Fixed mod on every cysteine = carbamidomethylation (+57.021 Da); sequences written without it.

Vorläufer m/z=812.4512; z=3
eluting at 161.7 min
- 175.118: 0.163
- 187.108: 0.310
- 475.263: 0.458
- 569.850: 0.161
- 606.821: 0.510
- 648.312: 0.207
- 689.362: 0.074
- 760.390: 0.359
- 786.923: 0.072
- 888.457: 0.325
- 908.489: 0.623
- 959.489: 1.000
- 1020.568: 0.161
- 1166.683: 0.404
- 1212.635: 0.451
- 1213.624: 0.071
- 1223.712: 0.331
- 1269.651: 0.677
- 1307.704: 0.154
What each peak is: y1 (175.118) | y5 (475.263) | y7 (689.362) | y8 (760.390) | y9 (888.457) | y10 (959.489) | y13 (1212.635) | y13(2+) (606.821) | y14 (1269.651) | b10 (1166.683) | b11 (1223.712) | int. SV (187.108)
Candidate: RIVDKVNDLLGPGVAQAVDGGSVR [0.90]
Modifications: none
Molecular formula: C104H179N33O34
Error: +1.0 ppm
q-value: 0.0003
Organism: Pseudomonas putida
Measured neutral mass: 2434.332 Da

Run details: The sample was sourced from Pseudomonas putida KT2440. The protease here was trypsin. For these measurements the instrument was LTQ Orbitrap XL.